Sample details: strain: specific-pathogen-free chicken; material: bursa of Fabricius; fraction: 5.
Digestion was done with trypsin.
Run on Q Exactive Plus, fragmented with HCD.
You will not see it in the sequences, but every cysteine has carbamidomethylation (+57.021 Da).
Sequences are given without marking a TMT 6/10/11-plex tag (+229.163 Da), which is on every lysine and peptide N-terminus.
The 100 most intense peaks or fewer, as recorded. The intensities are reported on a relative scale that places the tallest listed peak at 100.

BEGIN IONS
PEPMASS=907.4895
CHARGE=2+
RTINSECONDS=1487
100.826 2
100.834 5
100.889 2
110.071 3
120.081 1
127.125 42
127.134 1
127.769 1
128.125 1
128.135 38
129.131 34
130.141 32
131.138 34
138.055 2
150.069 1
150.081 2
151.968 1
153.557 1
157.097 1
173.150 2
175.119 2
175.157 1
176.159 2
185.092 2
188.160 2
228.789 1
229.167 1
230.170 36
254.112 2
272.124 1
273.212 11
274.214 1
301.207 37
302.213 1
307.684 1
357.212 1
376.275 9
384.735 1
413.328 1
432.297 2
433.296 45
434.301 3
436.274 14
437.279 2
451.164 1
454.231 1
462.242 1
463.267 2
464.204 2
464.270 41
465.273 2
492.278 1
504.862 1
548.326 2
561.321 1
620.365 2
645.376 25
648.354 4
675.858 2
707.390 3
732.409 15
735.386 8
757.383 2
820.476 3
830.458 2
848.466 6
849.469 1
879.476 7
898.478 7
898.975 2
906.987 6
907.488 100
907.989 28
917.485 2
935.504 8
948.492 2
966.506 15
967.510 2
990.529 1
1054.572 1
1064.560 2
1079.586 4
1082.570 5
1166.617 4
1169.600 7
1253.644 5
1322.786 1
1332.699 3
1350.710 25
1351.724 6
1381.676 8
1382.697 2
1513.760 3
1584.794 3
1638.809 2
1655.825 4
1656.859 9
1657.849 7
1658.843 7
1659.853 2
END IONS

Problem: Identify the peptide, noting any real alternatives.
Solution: AYPSSISFSPDGK
Confidence in the match: very high

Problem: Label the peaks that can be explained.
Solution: 120.081 imm. F, 127.125 tag reporter, 127.134 tag reporter, 128.125 tag reporter, 128.135 tag reporter, 129.131 tag reporter, 130.141 tag reporter, 131.138 tag reporter, 157.097 internal PS-28, 185.092 internal PS, 230.170 intact tag, 254.112 internal PSS-18, 272.124 internal PSS, 273.212 a1, 274.214 a1+i, 301.207 b1, 302.213 b1+i, 376.275 y1, 433.296 y2, 434.301 y2+i, 436.274 a2, 437.279 a2+i, 464.270 b2, 465.273 b2+i, 548.326 y3, 561.321 b3, 645.376 y4, 648.354 b4, 675.858 y11(2+), 707.390 a5, 732.409 y5, 735.386 b5, 757.383 y12(2+), 820.476 a6, 830.458 b6-18, 848.466 b6, 849.469 b6+i, 879.476 y6, 898.478 p-18(2+), 898.975 p-18(2+)+i, 907.488 p(2+), 907.989 p(2+)+i, 917.485 b7-18, 935.504 b7, 948.492 y7-18, 966.506 y7, 967.510 y7+i, 1054.572 a8, 1064.560 b8-18, 1079.586 y8, 1082.570 b8, 1166.617 y9, 1169.600 b9, 1253.644 y10, 1332.699 y11-18, 1350.710 y11, 1351.724 y11+i, 1381.676 b11, 1513.760 y12